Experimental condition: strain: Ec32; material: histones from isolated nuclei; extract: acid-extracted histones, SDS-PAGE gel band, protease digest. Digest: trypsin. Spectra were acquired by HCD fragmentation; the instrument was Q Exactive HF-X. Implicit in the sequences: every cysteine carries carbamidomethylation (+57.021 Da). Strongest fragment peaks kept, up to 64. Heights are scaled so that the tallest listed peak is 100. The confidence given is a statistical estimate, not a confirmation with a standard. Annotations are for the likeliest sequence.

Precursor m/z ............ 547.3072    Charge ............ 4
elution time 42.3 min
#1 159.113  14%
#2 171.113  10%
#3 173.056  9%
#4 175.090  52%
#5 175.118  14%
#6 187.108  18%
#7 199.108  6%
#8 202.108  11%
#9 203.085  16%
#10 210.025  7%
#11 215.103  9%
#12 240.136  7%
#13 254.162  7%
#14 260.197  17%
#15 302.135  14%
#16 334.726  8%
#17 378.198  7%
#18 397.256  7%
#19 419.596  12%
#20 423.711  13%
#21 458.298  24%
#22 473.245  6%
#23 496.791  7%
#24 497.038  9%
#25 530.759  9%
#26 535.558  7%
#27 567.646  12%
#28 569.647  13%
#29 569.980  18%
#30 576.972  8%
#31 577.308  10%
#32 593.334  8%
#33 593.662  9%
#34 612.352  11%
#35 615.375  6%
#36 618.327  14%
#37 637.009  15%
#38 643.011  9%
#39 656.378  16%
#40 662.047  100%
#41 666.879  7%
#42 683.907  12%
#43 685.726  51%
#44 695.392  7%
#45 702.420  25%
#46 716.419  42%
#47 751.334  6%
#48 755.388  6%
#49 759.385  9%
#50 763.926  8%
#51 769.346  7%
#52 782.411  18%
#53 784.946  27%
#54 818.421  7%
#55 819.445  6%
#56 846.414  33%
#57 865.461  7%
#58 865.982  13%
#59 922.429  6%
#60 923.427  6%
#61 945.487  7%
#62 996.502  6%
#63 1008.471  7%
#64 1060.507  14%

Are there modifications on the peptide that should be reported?
None.

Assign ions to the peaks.
- 260.197: y2 +IK
- 458.298: y4 +PT
- 618.327: y5 +C
- 755.388: y6 +H
- 378.198: y6²⁺
- 865.982: y15²⁺
- 662.047: y17³⁺ +PR
- 496.791: y17⁴⁺
- 685.726: y18³⁺ +A
- 203.085: b2 +MA
- 666.879: b12²⁺
- 716.419: b13²⁺ +V
- 784.946: b14²⁺ +H
- 576.972: b15³⁺ +C
- 643.011: b17³⁺ +PT
- 175.090: a2
- 171.113: int AV
- 199.108: int PT
- 254.162: int PR
- 497.038: y17⁴⁺ M+1
- 577.308: b15³⁺ M+1

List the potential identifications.
MAPRPTQLLRPAVHCPTIK
Match confidence: 99%